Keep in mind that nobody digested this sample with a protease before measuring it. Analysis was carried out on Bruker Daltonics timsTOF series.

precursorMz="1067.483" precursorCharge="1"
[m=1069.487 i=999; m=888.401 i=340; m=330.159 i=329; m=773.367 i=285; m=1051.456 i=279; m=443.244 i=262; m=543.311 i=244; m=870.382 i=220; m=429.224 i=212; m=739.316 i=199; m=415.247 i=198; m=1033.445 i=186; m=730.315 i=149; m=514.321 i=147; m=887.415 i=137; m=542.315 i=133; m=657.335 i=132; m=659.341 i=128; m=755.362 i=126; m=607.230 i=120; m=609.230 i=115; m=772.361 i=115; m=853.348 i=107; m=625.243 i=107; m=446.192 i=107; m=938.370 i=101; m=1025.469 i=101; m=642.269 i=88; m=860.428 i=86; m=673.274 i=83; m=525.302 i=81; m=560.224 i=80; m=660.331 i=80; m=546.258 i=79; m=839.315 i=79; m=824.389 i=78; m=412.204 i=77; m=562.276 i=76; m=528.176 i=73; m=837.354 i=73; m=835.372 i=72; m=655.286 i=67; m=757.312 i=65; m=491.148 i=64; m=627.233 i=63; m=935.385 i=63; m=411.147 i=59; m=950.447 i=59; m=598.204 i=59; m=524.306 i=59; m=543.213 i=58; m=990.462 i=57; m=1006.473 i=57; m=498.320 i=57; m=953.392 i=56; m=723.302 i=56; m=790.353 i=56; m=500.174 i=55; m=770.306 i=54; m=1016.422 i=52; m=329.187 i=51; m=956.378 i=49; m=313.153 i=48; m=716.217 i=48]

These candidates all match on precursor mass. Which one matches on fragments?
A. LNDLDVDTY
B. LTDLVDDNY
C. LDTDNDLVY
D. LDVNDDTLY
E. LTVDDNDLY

Selected: B, LTDLVDDNY. b and y ions matched: 0 for A, 8 for B, 1 for C, 0 for D and 2 for E.

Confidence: firm
Peaks accounted for:
330.159: b3
443.244: b4
415.247: a4
514.321: a5
542.315: b5
657.335: b6
607.230: y5-H2O
772.361: b7
853.348: y7
625.243: y5
411.147: y3
524.306: b5-H2O